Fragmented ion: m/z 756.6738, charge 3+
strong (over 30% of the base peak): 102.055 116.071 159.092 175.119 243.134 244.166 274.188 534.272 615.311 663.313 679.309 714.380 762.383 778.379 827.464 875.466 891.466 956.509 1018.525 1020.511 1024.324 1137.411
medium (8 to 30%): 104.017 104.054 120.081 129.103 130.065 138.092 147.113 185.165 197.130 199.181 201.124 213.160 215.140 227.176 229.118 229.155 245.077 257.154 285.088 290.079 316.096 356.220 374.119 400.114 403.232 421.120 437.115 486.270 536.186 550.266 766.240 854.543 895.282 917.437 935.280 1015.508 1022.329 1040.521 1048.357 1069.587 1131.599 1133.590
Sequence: C[+71.0371]DM[+15.9949]VDDEELLE[+14.0157]LVEMEVR 40%
Annotated peaks: {"imm(E)": 102.055, "imm(M)": 104.054, "y1": 175.119, "y2": 274.188, "b2": 290.079, "int(ELL)": 356.220, "int(DEE)": 374.119, "y3": 403.232, "b3": 437.115, "y4": 534.272, "b4": 536.186, "y5": 663.313, "y6": 762.383, "b6": 766.240, "y7": 875.466, "b7": 895.282, "y8": 1018.525, "b8": 1024.324, "y9": 1131.599, "b9": 1137.411}

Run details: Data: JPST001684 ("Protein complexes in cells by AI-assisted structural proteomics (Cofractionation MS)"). The biological source of the sample is Bacillus subtilis subsp. subtilis str. 168. Recorded for this sample: strain: 168. enzyme=trypsin. The instrument used was Q Exactive.